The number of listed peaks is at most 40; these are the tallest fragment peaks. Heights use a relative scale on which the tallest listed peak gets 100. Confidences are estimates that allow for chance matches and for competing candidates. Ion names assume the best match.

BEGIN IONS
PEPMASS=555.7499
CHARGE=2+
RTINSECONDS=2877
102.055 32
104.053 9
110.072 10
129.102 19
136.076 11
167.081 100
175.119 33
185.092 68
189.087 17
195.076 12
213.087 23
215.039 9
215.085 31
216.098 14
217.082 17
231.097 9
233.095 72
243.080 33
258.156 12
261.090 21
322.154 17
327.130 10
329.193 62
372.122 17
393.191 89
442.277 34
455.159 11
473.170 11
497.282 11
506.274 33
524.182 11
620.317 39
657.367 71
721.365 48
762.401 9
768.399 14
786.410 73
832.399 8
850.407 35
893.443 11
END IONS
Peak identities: y1 +R 175.119 | y2 +M(ox) 322.154 | y3 +A 393.191 | y4 +I 506.274 | y5 +N 620.317 | y6 +T 721.365 | y7 +E 850.407 | b2 +EM 261.090 | y2-CH4SO 258.156 | y3-CH4SO 329.193 | y4-CH4SO 442.277 | y6-CH4SO 657.367 | y7-CH4SO 786.410 | y7-H2O 832.399 | b2-H2O 243.080 | b3-H2O 372.122 | b4-H2O 473.170 | a1 102.055 | a2 233.095 | int ET-H2O 213.087 | int TN 216.098 | int ET 231.097 | imm. M 104.053
Candidate sequences:
- EMETNIAM(ox)R [high]
Precursor error: +0.6 ppm; Explained intensity: 68%; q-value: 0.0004; Observed mass: 1109.485 Da; Residues the ladder does not order: E1-M2

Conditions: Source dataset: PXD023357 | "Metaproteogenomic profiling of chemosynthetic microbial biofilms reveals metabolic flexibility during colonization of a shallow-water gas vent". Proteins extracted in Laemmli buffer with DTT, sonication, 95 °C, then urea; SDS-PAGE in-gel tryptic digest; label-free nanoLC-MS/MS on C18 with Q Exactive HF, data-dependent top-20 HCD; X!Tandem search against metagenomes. The sample: organism: microbial mat metagenome (Epsilon- and Gammaproteobacteria); material: filamentous microbial biofilm; setting: shallow-water marine gas vent, about 3 m depth; extract: total protein, Laemmli buffer and urea, in-gel trypsin digest; method: label-free nanoLC-MS/MS, C18, Q Exactive HF, data-dependent acquisition. Enzyme used for proteolysis: trypsin.